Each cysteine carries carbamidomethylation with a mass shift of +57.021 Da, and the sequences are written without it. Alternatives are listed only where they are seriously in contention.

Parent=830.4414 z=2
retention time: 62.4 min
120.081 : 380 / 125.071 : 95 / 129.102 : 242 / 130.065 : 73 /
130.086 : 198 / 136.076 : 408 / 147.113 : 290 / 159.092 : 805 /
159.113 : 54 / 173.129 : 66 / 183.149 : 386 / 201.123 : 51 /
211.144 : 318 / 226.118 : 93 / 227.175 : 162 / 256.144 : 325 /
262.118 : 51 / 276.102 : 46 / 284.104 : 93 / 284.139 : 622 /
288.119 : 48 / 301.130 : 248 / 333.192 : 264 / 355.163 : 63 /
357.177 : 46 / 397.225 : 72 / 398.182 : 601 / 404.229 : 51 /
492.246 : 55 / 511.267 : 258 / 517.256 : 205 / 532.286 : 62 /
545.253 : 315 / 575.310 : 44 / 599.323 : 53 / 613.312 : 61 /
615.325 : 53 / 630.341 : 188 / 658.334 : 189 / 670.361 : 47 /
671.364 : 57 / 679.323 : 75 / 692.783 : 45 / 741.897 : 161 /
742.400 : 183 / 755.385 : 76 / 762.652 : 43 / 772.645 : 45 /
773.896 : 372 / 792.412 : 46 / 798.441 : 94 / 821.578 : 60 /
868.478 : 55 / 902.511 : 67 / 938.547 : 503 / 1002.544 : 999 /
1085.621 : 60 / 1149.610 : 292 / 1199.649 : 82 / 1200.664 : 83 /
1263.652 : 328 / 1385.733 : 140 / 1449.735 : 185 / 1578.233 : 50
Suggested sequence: IPWNFPLLM[Oxidation]QAWK
Chance of being right: 99%
PTMs: oxidation on M9 | Molecular formula: C82H118N18O17S | Calculated monoisotopic mass: 1658.8643 Da | Mass error: +2.4 ppm | Bonds covered: 12 of 12 | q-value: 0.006 | Cleavage: one end was not made by the enzyme
Annotated peaks:
120.081 → imm. F
129.102 → y1-H2O
130.086 → y1-NH3
147.113 → y1
159.092 → imm. W
183.149 → a2
211.144 → b2
227.175 → internal LL
256.144 → internal PW-CO
262.118 → internal NF
276.102 → internal M[Oxidation]Q
284.139 → internal PW
301.130 → internal WN
333.192 → y2
397.225 → b3
398.182 → internal PWN
404.229 → y3
511.267 → b4
532.286 → y4
545.253 → internal PWNF
575.310 → y9++
599.323 → internal PLLM[Oxidation]Q
615.325 → y5-CH4SO
630.341 → a5
658.334 → b5
670.361 → internal PLLM[Oxidation]QA
679.323 → y5
741.897 → y12-CH4SO++
742.400 → y12-CH4SO++ isotope
755.385 → b6
773.896 → y12++
792.412 → y6
798.441 → precursor-CH4SO++
868.478 → b7
938.547 → y8-CH4SO
1002.544 → y8
1085.621 → y9-CH4SO
1149.610 → y9
1199.649 → y10-CH4SO
1263.652 → y10
1385.733 → y11-CH4SO
1449.735 → y11

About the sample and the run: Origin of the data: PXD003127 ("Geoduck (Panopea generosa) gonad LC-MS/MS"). Sample conditions: organism: Panopea generosa; material: gonad. Proteins were proteolysed with trypsin. Spectra were recorded on Q Exactive using HCD fragmentation.